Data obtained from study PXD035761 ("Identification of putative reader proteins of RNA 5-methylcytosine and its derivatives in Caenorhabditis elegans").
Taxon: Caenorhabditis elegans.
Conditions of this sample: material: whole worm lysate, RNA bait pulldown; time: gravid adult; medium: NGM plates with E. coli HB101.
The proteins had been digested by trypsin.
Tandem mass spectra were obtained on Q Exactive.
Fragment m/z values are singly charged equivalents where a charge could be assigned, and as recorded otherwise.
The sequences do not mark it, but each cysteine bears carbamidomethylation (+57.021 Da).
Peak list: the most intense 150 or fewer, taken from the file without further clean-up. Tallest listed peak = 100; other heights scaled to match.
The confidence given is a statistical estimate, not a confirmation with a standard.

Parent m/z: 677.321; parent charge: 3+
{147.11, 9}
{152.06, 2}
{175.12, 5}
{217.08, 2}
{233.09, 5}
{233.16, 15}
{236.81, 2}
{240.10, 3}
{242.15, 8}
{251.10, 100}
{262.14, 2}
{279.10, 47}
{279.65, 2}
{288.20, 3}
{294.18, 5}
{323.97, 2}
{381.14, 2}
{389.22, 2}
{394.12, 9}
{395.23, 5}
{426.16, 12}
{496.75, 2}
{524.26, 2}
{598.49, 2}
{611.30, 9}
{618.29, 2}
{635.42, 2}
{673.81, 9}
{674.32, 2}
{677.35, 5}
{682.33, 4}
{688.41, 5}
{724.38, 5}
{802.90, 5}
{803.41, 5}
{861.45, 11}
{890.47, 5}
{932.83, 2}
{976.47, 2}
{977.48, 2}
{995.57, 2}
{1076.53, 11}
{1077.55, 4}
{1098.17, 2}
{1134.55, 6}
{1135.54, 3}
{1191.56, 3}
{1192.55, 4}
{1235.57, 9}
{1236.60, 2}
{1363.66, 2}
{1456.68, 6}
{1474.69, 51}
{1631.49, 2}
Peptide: DYFLQQTSADHISETFK (confidence 99%)
PTMs: none
Calculated mass: 2028.9429 Da
Share of listed intensity explained: 72%
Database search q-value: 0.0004
Stretches of unproven order: D1-Y2, L4-Q5, S13-E14
Marked peaks:
147.11  y(1)
217.08  SE internal
242.15  LQ internal
251.10  a(2)
279.10  b(2)
294.18  y(2)
389.22  FLQ internal
395.23  y(3)
426.16  b(3)
524.26  y(9) 2+
611.30  y(5)
618.29  y(11) 2+
673.81  y(12)-NH3 2+
682.33  y(12) 2+
724.38  y(6)
802.90  y(14) 2+
861.45  y(7)
976.47  y(8)
1134.55  y(10)
1235.57  y(11)
1363.66  y(12)
1474.69  y(13)-NH3